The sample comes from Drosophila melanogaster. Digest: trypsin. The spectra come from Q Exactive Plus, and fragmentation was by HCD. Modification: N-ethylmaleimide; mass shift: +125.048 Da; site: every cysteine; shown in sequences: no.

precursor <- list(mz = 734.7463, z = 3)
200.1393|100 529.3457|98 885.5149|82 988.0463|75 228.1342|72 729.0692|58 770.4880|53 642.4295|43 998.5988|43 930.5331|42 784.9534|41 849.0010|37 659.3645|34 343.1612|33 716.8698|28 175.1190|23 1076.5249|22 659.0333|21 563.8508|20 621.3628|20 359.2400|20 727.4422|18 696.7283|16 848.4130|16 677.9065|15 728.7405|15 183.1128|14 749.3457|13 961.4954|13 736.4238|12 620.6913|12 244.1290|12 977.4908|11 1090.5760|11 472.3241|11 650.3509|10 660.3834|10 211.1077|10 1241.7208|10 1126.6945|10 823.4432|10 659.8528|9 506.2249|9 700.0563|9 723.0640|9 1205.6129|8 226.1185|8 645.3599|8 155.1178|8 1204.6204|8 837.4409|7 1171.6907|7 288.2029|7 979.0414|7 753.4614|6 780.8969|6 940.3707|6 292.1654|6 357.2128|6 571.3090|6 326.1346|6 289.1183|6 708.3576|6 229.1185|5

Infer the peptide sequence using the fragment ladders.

The neutral mass of the precursor (m/z 734.7463, 3+) is 2201.217 Da.

Start at 19.018 (water plus a proton) and follow the y series from the C-terminus:
y1 175.1190: +156.1012 = R
y2 288.2029: +113.0839 = L/I
y3 359.2400: +71.0371 = A
y4 472.3241: +113.0841 = L/I
y5 529.3457: +57.0216 = G
y6 642.4295: +113.0838 = L/I
y7 770.4880: +128.0585 = Q
y8 885.5149: +115.0269 = D
y9 998.5988: +113.0839 = L/I
y10 1126.6945: +128.0957 = K
y11 1241.7208: +115.0263 = D
From the last y ion to the whole peptide (MH+): 960.50 = an open gap

b fragments, read from the N-terminus, starting with one proton (1.007):
b2 228.1342: +227.1269 = a gap consistent with A + R, or L/I + N, or Q + V
b3 343.1612: +115.0270 = D
b4 506.2249: +163.0637 = Y
b6 749.3457: +243.1208 = a gap consistent with D + K, or R + S
b7 848.4130: +99.0673 = V
b8 961.4954: +113.0824 = L/I
b9 1076.5249: +115.0295 = D
b10 1204.6204: +128.0955 = K

That gives [227.1269 Da]DY[243.1208 Da]VLDKLDQLGLALR; these steps do not settle the rest. L stands for leucine or isoleucine, which have the same mass.

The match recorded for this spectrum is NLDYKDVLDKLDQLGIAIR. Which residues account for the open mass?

NL accounts for the 227.1269 gap (calc. 227.127).
KD accounts for the 243.1208 gap (calc. 243.122).
The whole peptide comes to 2201.206 Da, against 2201.217 measured.

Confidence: 0.99
Peak identities:
mz,ion
175.1190,y1
288.2029,y2
359.2400,y3
472.3241,y4
529.3457,y5
642.4295,y6
770.4880,y7
885.5149,y8
998.5988,y9
1126.6945,y10
563.8508,y10++
1241.7208,y11
621.3628,y11++
677.9065,y12++
727.4422,y13++
784.9534,y14++
849.0010,y15++
930.5331,y16++
620.6913,y16+++
988.0463,y17++
659.0333,y17+++
696.7283,y18+++
228.1342,b2
343.1612,b3
506.2249,b4
749.3457,b6
848.4130,b7
961.4954,b8
1076.5249,b9
1204.6204,b10
716.8698,b12++
780.8969,b13++
837.4409,b14++
753.4614,y7-NH3
979.0414,y17-H2O++
211.1077,b2-NH3
326.1346,b3-NH3
650.3509,b11-H2O++
708.3576,b12-NH3++
200.1393,a2
728.7405,precursor-H2O+++
729.0692,precursor-NH3+++
229.1185,LD internal
244.1290,KD internal
292.1654,YK internal
357.2128,LDK internal
659.3645,y17+++ 13C